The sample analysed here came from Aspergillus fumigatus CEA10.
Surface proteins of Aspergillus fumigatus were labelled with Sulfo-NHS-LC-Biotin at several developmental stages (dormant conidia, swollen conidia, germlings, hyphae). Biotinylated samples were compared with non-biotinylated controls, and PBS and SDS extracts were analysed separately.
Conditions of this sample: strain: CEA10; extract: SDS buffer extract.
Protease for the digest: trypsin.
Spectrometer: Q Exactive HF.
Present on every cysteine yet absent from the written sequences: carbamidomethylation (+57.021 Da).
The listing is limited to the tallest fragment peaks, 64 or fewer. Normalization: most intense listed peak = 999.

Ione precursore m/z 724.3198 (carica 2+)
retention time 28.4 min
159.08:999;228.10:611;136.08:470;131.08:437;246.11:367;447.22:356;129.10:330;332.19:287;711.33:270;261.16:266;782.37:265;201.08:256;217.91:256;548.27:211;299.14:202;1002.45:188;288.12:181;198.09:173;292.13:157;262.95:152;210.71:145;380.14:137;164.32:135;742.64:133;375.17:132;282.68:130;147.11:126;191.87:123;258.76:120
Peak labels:
mz,ion
129.10,y1-H2O
131.08,a2
136.08,imm. Y
147.11,y1
159.08,b2
201.08,AE internal
228.10,b3-H2O
246.11,b3
261.16,y2
292.13,GYA internal
299.14,b4-H2O
332.19,y3
380.14,YTD internal
447.22,y4
548.27,y5
711.33,y6
782.37,y7
1002.45,y9
Leading candidate: TGSAEGYAYTDANK
Confidence: 0.99
Other candidates: nothing close
PTMs: none
Error: -0.9 ppm
Intensity explained: 78%
Backbone bonds with an ion: 10 of 13
Residues the ladder does not order: T1-G2, A4-E5, G6-Y7